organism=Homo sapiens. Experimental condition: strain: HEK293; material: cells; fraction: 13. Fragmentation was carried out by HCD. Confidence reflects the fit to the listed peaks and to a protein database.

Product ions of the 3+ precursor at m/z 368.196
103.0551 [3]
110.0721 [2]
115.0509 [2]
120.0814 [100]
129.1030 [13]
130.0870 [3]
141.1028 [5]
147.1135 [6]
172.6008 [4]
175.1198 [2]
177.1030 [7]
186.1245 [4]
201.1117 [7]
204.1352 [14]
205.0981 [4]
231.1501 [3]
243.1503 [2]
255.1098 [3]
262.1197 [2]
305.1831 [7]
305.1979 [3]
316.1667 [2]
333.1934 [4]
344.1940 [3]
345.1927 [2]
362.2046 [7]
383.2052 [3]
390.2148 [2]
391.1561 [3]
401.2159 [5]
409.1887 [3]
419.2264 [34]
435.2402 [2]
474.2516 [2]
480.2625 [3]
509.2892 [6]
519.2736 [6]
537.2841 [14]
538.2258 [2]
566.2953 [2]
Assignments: 147.1135 y1, 204.1352 y2, 305.1831 y3, 362.2046 y4, 419.2264 y5, 566.2953 y6, 333.1934 b3, 480.2625 b4, 537.2841 b5, 129.1030 y1-18, 130.0870 y1-17, 186.1245 y2-18, 344.1940 y4-18, 172.6008 y4-18(2+), 401.2159 y5-18, 201.1117 y5-18(2+), 316.1667 b3-17, 519.2736 b5-18, 305.1979 a3, 509.2892 a5, 115.0509 internal GG, 177.1030 internal FG-28, 205.0981 internal FG, 262.1197 internal GFG, 409.1887 internal FGFG, 120.0814 imm(F)
Top hit: KFGFGFGGTGK
Confidence: 0.99
Alternative assignments: none in contention
Monoisotopic mass: 1101.5607 Da
Bonds covered: 8 of 10
Protein match: ATP-dependent RNA helicase DDX1 (DDX1, Q92499)
Observed mass: 1101.566 Da
Residues the ladder does not order: K1-G3